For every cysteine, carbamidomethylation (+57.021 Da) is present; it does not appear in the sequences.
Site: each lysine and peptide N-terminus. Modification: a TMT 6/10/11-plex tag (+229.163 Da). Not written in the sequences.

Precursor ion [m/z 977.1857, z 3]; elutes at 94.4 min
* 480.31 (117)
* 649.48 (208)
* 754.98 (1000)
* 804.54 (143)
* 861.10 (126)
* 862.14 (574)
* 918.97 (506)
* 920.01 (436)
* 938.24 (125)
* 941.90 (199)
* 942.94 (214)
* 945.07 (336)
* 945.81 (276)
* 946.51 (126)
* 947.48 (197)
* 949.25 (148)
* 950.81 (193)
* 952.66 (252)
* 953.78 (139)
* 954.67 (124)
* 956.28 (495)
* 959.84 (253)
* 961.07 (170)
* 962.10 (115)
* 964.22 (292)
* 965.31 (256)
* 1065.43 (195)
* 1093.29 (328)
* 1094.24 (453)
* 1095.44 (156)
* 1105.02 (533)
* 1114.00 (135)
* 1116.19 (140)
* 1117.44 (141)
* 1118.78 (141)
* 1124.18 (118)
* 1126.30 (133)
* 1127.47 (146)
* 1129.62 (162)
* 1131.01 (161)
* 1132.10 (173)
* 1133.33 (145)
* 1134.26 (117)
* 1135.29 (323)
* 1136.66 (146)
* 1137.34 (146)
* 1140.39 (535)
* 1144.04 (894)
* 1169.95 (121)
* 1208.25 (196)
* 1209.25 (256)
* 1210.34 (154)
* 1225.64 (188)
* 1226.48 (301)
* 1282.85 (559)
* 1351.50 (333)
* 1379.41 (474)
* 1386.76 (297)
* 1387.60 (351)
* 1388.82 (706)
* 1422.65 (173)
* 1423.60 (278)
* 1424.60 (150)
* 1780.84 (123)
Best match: HIIENAKQDVDDEYGVSQALAR (prob. 0.90)
Bond coverage: 5 of 21 | From protein: SWI/SNF-related matrix-associated actin-dependent regulator of chromatin subfamily A member 4 (SMARCA4, P51532) | Protein positions: 705-726 | Organism: Homo sapiens
Ions assigned:
1422.65 → y13
1105.02 → y18^2
1225.64 → y20^2
480.31 → b2
918.97 → b12^2
1065.43 → b14^2
946.51 → y9-H2O
947.48 → y9-NH3
1093.29 → y10 or b15^2

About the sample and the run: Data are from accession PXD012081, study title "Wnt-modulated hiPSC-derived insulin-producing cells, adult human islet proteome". Biological source: Homo sapiens. Sample details: run type: fraction series; material: hiPSC-derived pancreatic endocrine cells and adult pancreatic islets (mixed in TMT pool); extract: basic pH reversed-phase peptide fraction. Digestion was done with trypsin. The fragmentation method was CID, and the measurements were made on Orbitrap Fusion. Expect fragment mass errors of up to 0.5 m/z.